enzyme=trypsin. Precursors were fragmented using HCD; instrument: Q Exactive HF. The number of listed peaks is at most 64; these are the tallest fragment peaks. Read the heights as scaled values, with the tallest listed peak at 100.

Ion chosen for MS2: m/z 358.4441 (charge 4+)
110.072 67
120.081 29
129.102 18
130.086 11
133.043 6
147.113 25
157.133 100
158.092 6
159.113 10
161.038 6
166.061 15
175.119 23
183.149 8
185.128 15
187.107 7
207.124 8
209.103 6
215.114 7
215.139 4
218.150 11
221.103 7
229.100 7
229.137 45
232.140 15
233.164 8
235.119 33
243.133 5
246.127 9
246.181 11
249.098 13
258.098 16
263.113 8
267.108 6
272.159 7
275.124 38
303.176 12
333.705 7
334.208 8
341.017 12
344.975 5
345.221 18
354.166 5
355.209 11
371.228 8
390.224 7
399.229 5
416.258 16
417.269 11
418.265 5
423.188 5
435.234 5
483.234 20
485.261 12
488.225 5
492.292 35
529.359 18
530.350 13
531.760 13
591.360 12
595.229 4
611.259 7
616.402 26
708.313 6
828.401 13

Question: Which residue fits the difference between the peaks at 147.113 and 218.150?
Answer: The gap amounts to 71.037; the matching residue is alanine (A) at residue mass 71.037.

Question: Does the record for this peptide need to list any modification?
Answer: Yes. To be listed: carbamidomethylation on C7.

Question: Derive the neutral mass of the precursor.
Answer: The expression (m/z − 1.00728) × 4 evaluates to 1429.747 Da.

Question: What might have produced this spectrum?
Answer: AIAIPHC(cam)EAIHAK, probability 0.99

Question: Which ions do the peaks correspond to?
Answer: 147.113 = y1, 218.150 = y2, 355.209 = y3, 828.401 = y7, 483.234 = y8^2, 531.760 = y9^2, 185.128 = b2, 129.102 = y1-18, 130.086 = y1-17, 157.133 = a2, 595.229 = int. PHC(cam)EA, 708.313 = int. PHC(cam)EAI, 110.072 = imm H, 133.043 = imm C(cam)

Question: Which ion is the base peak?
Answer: The ion a2 accounts for m/z 157.133: the first 2 residues (AI), charge 1+, minus CO.